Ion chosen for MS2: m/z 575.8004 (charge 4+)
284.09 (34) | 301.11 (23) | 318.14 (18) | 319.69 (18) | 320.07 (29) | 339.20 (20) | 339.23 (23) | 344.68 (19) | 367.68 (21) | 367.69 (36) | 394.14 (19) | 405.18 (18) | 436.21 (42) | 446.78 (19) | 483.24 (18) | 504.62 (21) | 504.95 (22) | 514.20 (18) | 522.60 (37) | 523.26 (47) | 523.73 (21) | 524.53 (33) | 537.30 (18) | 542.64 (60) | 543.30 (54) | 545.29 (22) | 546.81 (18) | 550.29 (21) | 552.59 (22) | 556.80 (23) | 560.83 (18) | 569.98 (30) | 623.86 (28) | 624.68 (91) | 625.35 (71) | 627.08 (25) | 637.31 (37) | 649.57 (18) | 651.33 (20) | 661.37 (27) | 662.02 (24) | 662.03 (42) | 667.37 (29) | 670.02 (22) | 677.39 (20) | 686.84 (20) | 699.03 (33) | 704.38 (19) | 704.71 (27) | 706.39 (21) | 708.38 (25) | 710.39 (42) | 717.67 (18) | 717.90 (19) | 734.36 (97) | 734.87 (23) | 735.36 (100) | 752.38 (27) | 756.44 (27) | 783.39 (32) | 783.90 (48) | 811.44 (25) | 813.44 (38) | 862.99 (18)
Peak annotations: 523.26 y4, 637.31 y5 +N, 734.36 y6 +P, 367.69 y6^2+, 436.21 y7^2+ +H, 556.80 y9^2+ +IK, 677.39 y11^2+ +KI, 756.44 y13^2+ +SA, 504.62 y13^3+, 813.44 y14^2+ +N, 542.64 y14^3+, 862.99 y15^2+ +V, 624.68 y16^3+ +F, 667.37 y17^3+ +Q, 710.39 y18^3+ +E, 301.11 b3 +GNE, 284.09 b3-17, 706.39 b13-18^2+, 405.18 int EQF
Sequences that fit: {"GNEQFVNSAKIIKHPNFNSR": "confident"}
Modified residues: none
Calculated mass: 2299.1822 Da
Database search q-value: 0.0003
Residues the ladder does not order: G1-N2, S8-A9, K10-I11, I12-K13, F17-R20

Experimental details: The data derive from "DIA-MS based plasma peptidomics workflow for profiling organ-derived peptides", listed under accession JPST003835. The sample under study is from Mus musculus. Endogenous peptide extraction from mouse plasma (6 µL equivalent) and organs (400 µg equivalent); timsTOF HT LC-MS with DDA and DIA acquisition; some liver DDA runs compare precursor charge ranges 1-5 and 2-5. Sample preparation did not include digestion with a protease. Spectra were acquired on timsTOF HT.